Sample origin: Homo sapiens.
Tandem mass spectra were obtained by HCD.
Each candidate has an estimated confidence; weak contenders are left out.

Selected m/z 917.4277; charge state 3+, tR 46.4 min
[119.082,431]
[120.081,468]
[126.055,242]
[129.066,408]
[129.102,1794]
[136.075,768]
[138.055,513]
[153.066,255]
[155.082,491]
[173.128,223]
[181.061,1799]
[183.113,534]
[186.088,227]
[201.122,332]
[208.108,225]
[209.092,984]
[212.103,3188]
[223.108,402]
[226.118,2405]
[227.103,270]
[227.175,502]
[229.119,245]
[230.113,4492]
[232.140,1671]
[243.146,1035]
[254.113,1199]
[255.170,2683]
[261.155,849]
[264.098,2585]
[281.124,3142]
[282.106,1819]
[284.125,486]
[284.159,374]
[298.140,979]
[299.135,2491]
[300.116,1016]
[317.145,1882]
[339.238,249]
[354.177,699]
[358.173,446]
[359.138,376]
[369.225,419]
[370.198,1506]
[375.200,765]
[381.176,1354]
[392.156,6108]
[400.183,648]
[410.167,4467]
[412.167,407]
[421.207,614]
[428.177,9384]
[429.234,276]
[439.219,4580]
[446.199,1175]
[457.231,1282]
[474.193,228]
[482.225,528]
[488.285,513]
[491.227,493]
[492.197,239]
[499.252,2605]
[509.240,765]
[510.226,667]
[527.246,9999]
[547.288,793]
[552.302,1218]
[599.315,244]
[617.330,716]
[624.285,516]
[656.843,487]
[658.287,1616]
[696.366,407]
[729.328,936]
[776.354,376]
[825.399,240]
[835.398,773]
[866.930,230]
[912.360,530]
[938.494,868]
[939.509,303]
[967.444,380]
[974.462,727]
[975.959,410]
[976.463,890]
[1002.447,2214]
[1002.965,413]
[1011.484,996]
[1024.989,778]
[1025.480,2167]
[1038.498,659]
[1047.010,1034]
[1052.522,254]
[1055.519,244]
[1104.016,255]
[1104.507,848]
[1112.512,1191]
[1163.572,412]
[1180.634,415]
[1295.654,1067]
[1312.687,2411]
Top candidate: (pyro)-QSTQVMAASMSAFDPLKNQDEINKN (confidence 0.99)
Chemical formula: C115H184N32O42S2
Calculated mass: 2749.2687 Da
Precursor mass error: -2.7 ppm
Bonds covered: 13 of 24
Source protein: Protein TFG (TFG, Q92734)
Location: 156-180
Species: Homo sapiens
Observed mass: 2749.261 Da
Marked peaks:
m/z 527.246: b5
m/z 428.177: b4
m/z 230.113: int(AAS)
m/z 410.167: b4-H2O
m/z 212.103: int(AAS-H2O)
m/z 499.252: a5
m/z 299.135: int(STQ-H2O)
m/z 1312.687: y11
m/z 317.145: int(STQ)
m/z 282.106: b3-H2O
m/z 181.061: b2-H2O
m/z 658.287: b6
m/z 1112.512: y20++
m/z 1295.654: y11-NH3
m/z 243.146: y2-H2O
m/z 1047.010: y19++
m/z 300.116: b3
m/z 1011.484: y18++
m/z 729.328: b7
m/z 976.463: y17++ iso1
m/z 261.155: y2
m/z 375.200: y3
m/z 509.240: b5-H2O
m/z 974.462: y8
m/z 617.330: y5
m/z 510.226: b5-NH3
m/z 1038.498: y19-NH3++
m/z 400.183: a4
m/z 488.285: y4
m/z 656.843: y11++
m/z 120.081: imm. F
m/z 358.173: y3-NH3
m/z 1002.965: y18-NH3++
m/z 975.959: y17++
m/z 696.366: int(PLKNQD)
m/z 967.444: y17-NH3++
m/z 1104.016: y20-NH3++
m/z 339.238: int(PLK)
m/z 599.315: y5-H2O
m/z 866.930: y15++